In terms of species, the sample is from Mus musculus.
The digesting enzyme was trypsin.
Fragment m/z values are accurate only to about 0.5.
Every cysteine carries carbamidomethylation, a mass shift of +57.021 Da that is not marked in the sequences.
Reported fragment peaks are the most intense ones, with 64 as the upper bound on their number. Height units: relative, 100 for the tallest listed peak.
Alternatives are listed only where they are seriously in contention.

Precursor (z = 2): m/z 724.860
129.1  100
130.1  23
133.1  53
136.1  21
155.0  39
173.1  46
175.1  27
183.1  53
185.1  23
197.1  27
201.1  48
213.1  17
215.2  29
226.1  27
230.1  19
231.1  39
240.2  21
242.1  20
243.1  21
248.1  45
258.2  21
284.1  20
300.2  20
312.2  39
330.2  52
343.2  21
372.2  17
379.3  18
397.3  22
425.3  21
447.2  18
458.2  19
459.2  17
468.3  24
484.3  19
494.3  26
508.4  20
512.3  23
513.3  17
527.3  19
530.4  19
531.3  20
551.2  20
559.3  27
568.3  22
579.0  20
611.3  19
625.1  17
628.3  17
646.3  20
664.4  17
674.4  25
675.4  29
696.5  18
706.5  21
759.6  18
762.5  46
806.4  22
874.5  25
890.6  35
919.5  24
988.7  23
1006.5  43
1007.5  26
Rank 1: EAEISLKESTLDN - 99%
Calculated mass: 1447.7042 Da | Share of listed intensity explained: 37% | Bonds covered: 7 of 12 | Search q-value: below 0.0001 | Source protein: PC4 and SFRS1-interacting protein (Psip1, Q99JF8) | Protein positions: 516-528 | Precursor neutral mass: 1447.705 Da
Peaks accounted for:
y1+	133.1
b2-H2O+	183.1
b3+	330.2
b2+	201.1
a2+	173.1
y2+	248.1
y9+	1006.5
b3-H2O+	312.2
y2-NH3+	231.1
y9+ iso1	1007.5
y8+	919.5
b5-H2O+	512.3
y7+	806.4
b4-H2O+	425.3
y3-H2O+	343.2
y5-H2O+	531.3
y2-H2O+	230.1
b5+	530.4
y11++	625.1